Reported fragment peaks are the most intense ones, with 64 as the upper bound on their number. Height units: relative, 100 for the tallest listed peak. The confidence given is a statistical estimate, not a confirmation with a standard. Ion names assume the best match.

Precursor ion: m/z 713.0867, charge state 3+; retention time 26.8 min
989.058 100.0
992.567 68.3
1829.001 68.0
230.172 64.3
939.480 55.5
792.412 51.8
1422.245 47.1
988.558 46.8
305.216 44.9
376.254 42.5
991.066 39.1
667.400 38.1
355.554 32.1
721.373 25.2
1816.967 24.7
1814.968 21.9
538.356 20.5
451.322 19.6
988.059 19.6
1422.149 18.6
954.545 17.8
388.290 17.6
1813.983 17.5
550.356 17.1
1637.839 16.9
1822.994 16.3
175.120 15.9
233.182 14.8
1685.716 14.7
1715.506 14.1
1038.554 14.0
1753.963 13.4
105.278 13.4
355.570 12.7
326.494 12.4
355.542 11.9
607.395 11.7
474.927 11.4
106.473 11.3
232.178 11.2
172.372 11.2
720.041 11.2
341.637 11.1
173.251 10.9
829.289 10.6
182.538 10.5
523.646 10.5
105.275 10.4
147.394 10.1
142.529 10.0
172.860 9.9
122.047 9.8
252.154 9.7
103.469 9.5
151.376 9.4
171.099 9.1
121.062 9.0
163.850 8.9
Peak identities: 939.480 [b6], 792.412 [b5], 305.216 [whole tag], 376.254 [b1], 667.400 [y3], 721.373 [b4], 538.356 [y2], 451.322 [y1], 550.356 [y4++], 1038.554 [b7]
Potential peptides:
* [+304.2071]-ASEEAFVK[+304.2071]ESK[+304.2071] [99%]
Formula: C77[13C]21H160N16[15N]6O29
Precursor mass error: +6.3 ppm
Intensity explained: 25%
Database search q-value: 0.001
Taxon: Mus musculus
Precursor neutral mass: 2136.238 Da

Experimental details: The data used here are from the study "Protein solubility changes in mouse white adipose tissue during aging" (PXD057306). Source species: Mus musculus. The proteins underwent trypsin digestion. Fragmentation by HCD; spectra measured on Q Exactive HF.